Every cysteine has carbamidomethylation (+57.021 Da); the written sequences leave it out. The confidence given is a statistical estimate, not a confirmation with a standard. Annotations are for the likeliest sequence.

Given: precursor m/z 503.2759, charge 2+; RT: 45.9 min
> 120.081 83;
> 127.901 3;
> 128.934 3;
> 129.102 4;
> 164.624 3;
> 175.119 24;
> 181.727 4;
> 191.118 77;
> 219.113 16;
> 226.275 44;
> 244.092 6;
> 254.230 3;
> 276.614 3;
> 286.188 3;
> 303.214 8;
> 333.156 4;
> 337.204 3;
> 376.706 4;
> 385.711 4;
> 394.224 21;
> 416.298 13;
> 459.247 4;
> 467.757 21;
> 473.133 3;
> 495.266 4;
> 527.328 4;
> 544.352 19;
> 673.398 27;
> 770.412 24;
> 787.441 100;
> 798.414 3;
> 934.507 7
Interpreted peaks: 787.441 = y6; 120.081 = imm. F; 191.118 = a2; 673.398 = y5; 770.412 = y6-NH3; 175.119 = y1; 394.224 = y6 2+; 467.757 = y7 2+; 544.352 = y4; 219.113 = b2; 416.298 = y3; 303.214 = y2; 934.507 = y7; 244.092 = internal NE; 459.247 = y7-NH3 2+; 527.328 = y4-NH3; 385.711 = y6-NH3 2+; 333.156 = b3; 286.188 = y2-NH3; 337.204 = y5 2+
Putative peptide: AFNEQLKR (almost certain, 99%)
Modifications: none | Cleavages seen: 7 of 7 | Measured neutral mass: 1004.537 Da | Specificity: one end was not made by the enzyme | Residues the ladder does not order: none

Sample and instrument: Species listed for the study: Synechocystis sp. PCC 6803 and Chlamydomonas reinhardtii. The sample: extract: co-immunoprecipitation eluate, in-gel trypsin digest. Enzyme: trypsin. Peptides were fragmented with HCD.